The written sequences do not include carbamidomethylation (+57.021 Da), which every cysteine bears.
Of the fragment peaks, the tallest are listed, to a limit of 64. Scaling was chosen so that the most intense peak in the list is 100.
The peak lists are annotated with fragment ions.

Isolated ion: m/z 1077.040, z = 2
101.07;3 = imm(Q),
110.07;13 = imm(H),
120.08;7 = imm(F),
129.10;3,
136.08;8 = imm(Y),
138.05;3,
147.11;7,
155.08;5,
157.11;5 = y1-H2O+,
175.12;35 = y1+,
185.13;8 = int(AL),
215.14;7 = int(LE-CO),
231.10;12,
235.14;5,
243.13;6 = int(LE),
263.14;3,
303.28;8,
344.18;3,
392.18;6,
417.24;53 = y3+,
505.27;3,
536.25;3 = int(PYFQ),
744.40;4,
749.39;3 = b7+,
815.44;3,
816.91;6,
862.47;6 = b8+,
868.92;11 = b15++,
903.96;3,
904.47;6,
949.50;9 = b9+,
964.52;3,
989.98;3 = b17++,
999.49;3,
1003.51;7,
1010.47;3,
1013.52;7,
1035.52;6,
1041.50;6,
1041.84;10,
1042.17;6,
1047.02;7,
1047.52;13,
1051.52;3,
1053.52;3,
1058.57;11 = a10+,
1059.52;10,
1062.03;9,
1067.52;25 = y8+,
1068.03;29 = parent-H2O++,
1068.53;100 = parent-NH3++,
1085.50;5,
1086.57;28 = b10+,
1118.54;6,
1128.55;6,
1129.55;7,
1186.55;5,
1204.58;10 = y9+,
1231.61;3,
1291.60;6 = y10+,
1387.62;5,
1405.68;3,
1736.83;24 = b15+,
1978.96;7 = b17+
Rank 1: RISAYSALSHPYFQDLER (90%)
Modified residues: none; Elemental formula: C97H145N27O29; Matched intensity: 66%; Backbone bonds with an ion: 6 of 17; Protein match: Cyclin-dependent kinase 6 (CDK6, Q00534); Location: 288-305; Taxon: Homo sapiens; Measured neutral mass: 2152.065 Da

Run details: Organism of origin: Homo sapiens. Conditions of this sample: strain: HEK293; material: cells; extract: total proteome; method: SILAC labelling; fraction: 07. Digestion of the proteins employed trypsin. Fragmentation by HCD.